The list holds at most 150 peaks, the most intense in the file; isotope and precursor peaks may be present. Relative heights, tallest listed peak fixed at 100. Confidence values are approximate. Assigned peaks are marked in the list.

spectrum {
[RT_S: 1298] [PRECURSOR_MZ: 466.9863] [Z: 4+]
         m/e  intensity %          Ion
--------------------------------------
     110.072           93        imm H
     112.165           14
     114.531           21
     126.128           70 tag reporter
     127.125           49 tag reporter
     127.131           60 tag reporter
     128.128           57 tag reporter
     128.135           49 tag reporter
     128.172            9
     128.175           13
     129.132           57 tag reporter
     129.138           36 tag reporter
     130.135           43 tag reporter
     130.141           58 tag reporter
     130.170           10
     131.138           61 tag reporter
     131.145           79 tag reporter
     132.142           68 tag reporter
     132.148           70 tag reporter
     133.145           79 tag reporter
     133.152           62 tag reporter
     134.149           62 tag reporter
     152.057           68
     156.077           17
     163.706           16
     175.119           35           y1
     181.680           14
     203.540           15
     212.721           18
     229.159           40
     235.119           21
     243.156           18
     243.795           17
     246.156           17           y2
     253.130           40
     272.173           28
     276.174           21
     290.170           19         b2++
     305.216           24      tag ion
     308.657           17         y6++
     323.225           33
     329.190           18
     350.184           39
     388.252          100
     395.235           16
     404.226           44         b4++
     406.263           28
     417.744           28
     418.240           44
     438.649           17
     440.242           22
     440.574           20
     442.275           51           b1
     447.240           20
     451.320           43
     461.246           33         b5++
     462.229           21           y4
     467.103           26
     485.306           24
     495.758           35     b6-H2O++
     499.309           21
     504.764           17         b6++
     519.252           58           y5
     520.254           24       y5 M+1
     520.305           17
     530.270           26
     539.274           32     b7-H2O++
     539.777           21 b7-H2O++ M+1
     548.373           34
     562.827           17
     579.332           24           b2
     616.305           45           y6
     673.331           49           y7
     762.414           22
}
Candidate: (+304.21)-HHLDNSSPGPGSEAR, probability 99%
Chemical formula: C71[13C]7H122N24[15N]2O27; Explained intensity: 61%; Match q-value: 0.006; Protein: Ataxin-2-like protein (ATXN2L, Q8WWM7); Taxon: Homo sapiens; Residues the ladder does not order: L3-D4, S7-P8, S12-E13

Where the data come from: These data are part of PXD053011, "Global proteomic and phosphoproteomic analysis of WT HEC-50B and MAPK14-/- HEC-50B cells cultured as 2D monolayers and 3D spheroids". The sample was taken from Homo sapiens. Protein cleavage by trypsin. The peptide ions were fragmented by HCD; the mass spectrometer was Orbitrap Exploris 480.